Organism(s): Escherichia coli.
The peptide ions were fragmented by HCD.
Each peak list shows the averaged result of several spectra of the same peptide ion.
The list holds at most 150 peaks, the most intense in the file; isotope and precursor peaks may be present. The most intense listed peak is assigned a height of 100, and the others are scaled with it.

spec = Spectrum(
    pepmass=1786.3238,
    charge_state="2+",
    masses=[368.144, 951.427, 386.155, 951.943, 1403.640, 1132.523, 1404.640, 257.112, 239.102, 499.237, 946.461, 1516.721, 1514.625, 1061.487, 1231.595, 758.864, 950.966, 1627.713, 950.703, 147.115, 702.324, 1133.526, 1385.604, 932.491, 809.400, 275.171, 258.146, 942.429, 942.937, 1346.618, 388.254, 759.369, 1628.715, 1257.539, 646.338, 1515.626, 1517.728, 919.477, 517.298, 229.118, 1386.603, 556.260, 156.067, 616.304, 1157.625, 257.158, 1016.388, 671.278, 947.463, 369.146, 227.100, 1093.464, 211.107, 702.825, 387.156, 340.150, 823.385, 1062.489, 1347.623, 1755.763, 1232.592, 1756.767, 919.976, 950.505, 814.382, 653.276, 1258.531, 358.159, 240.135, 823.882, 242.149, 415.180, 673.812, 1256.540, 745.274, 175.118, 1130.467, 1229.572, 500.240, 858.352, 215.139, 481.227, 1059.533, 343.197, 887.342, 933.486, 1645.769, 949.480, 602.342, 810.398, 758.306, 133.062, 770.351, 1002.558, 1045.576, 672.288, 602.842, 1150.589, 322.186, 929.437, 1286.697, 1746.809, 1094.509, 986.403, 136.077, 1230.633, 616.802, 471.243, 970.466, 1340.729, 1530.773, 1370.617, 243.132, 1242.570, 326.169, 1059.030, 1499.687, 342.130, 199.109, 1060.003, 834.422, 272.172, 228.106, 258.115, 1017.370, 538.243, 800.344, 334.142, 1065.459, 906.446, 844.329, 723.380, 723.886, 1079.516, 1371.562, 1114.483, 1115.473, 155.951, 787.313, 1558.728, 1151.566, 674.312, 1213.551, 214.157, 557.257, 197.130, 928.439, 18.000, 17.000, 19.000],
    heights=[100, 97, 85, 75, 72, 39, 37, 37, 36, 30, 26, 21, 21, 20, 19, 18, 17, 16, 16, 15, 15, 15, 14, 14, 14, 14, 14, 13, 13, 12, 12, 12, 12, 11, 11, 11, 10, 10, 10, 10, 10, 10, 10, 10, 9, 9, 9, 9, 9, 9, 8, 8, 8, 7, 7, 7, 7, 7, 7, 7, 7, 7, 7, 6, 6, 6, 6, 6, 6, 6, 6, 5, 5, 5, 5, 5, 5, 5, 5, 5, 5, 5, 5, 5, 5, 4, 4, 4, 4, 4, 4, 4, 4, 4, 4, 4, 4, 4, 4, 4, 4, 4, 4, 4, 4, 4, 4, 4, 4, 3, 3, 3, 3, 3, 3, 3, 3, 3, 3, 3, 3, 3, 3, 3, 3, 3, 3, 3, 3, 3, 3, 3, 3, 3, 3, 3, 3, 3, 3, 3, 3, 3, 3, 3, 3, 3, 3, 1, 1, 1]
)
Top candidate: SVFFFYPADFTFVC[+57.0215]PTELGDVADHYEELQK (98%)
Modified residues: carbamidomethylation on C14 | Matched intensity: 28% | Protein match: Alkyl hydroperoxide reductase C (ahpC, P0AE08) | Location: 34-63 | Species: Escherichia coli | Order not shown by the fragments: S1-P15
Annotated peaks: 136.077 -> Imm-Y; 147.115 -> y1; 257.158 -> y2-H2O; 258.146 -> y2-NH3; 275.171 -> y2; 334.142 -> internal ADF; 388.254 -> y3; 415.180 -> internal ELGD; 500.240 -> internal EELQ; 517.298 -> y4; 646.338 -> y5; 809.400 -> y6; 810.398 -> y6 M+1; 929.437 -> y7-NH3; 946.461 -> y7; 947.463 -> y7 M+1; 1061.487 -> y8; 1062.489 -> y8 M+1; 1132.523 -> y9; 1133.526 -> y9 M+1; 1231.595 -> y10; 1232.592 -> y10 M+1; 1346.618 -> y11; 1347.623 -> y11 M+1; 1403.640 -> y12; 1404.640 -> y12 M+1; 1499.687 -> y13-NH3; 1516.721 -> y13; 1517.728 -> y13 M+1; 1645.769 -> y14; 1746.809 -> y15